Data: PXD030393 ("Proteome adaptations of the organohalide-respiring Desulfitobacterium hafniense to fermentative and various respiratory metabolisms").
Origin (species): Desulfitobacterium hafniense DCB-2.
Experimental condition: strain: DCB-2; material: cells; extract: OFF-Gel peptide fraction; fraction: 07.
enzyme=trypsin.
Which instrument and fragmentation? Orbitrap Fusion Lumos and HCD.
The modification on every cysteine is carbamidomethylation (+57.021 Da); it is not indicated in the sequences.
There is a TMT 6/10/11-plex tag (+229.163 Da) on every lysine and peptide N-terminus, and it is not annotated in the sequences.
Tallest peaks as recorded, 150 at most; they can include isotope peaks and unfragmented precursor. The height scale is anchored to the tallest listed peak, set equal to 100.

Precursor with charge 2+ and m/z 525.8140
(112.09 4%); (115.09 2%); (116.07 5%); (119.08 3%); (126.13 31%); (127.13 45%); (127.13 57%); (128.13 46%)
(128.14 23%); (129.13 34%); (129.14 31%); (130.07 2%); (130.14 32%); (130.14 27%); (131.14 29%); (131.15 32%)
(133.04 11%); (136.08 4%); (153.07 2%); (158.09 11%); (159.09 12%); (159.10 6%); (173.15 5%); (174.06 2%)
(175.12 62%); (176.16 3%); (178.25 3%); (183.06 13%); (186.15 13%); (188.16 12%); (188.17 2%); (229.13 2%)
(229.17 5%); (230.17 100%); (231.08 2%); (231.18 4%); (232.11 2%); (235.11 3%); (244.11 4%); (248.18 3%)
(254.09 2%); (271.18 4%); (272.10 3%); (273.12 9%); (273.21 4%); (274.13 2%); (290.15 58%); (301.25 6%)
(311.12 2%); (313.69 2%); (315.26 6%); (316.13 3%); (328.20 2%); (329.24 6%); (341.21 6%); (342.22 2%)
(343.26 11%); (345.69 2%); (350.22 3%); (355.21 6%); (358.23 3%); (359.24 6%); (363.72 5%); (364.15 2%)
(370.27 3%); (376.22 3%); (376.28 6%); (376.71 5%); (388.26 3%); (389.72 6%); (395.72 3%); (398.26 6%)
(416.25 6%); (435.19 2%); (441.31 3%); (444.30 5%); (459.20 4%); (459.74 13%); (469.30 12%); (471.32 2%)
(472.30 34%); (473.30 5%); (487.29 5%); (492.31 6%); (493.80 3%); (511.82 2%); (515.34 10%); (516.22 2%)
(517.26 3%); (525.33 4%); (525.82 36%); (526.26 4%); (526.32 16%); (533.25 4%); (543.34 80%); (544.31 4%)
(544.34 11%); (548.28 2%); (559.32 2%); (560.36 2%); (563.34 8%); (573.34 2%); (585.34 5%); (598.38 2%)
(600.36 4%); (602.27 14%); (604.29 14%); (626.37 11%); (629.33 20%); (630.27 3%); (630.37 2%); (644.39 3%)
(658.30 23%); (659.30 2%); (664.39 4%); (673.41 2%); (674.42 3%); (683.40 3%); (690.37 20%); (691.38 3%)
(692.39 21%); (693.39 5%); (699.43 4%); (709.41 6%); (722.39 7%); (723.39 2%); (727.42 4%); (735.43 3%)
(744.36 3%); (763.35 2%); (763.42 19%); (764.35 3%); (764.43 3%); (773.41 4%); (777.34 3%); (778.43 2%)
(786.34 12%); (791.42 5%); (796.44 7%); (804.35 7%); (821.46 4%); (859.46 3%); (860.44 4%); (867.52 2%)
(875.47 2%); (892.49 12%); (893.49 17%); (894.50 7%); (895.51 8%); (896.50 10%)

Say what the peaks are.
175.12 y1 | 359.24 y3 | 559.32 y5 | 722.39 y6 | 329.24 b1 | 492.31 b2 | 563.34 b3 | 692.39 b4 | 763.42 b5 | 158.09 y1-NH3 | 271.18 y2-NH3 | 301.25 a1 | 664.39 a4 | 735.43 a5 | 525.82 parent^2 | 112.09 R-NH3 immonium | 136.08 Y immonium | 230.17 intact tag | 126.13 tag reporter | 127.13 tag reporter | 127.13 tag reporter | 128.13 tag reporter | 128.14 tag reporter | 129.13 tag reporter | 129.14 tag reporter | 130.14 tag reporter | 130.14 tag reporter | 131.14 tag reporter | 131.15 tag reporter | 231.18 intact tag+i | 526.32 parent^2+i | 693.39 b4+i | 723.39 y6+i | 764.43 b5+i

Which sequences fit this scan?
VYAEALR (confidence 0.95)